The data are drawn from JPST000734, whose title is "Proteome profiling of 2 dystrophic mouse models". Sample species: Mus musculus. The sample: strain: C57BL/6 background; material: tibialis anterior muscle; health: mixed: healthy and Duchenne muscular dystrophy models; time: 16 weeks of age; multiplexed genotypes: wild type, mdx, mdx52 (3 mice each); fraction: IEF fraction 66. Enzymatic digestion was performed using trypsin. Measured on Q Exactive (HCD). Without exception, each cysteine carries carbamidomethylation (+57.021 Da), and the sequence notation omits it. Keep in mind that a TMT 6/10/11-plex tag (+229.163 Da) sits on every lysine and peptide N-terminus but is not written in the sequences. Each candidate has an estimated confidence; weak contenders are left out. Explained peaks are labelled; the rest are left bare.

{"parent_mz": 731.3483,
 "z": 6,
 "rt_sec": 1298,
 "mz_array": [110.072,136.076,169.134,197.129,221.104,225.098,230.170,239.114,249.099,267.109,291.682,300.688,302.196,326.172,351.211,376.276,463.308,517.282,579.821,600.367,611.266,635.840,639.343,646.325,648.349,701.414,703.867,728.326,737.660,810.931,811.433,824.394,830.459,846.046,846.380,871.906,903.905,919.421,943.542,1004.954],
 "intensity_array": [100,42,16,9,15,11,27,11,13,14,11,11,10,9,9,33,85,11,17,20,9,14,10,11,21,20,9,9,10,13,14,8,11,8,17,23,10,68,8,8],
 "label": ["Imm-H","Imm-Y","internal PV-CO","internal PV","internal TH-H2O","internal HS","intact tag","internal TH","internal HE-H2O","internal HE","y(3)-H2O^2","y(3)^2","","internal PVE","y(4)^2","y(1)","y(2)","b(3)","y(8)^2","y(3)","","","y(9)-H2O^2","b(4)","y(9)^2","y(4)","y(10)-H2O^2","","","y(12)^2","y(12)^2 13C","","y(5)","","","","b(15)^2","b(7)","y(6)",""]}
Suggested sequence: SAEETGDARPETAM(+15.99)DHEHM(+15.99)TAAYPVEHSQLETHSK
Certainty: probable
PTMs: oxidation on M14 and oxidation on M19 | Precursor error: +5.5 ppm | Matched intensity: 85% | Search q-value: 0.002 | Order taken from the database: S1-E3, T5-D7, A8-D15, H16-Y23, P24-E26, S28-Q29